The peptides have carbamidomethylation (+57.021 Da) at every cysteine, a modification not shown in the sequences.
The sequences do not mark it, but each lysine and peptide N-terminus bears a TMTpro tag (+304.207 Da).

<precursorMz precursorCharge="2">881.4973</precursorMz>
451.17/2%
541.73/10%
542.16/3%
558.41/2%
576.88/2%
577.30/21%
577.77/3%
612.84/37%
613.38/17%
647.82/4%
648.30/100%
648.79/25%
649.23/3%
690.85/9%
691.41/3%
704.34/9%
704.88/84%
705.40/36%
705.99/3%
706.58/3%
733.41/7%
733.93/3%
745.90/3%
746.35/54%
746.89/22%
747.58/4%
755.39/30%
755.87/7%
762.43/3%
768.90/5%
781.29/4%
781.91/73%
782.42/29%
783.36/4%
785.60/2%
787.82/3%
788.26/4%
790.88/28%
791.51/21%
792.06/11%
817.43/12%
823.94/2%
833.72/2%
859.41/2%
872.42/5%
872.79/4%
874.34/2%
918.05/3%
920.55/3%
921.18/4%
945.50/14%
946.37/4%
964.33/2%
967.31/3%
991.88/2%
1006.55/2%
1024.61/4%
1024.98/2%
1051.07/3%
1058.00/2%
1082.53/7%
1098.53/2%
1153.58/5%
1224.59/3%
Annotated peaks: b9^2 (541.73), b10^2 or y12-H2O^2 (577.30), b11^2 (612.84), b12^2 (648.30), b5 (704.34), b13^2 (704.88), b14^2 (755.39), b15^2 (790.88), b6 or y8 (817.43), b8 or y10 (945.50), b9 (1082.53), b11 (1224.59)
Hits:
1) ASAGLLGAHAAAITAY [98%]
Precursor mass error: +3.1 ppm; Intensity explained: 45%; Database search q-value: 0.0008; Specificity: one end was not made by the enzyme; Residues the ladder does not order: A1-L5, L6-H9

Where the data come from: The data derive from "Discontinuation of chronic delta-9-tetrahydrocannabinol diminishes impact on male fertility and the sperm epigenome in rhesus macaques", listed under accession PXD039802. Taxon: Macaca mulatta. Conditions of this sample: run type: fraction series; material: seminal fluid; mixed conditions: pre-THC, moderate THC, heavy THC and post-discontinuation samples plus pooled reference. Enzyme used for proteolysis: trypsin. Data were collected on Orbitrap Fusion. Fragment m/z values are accurate only to about 0.5.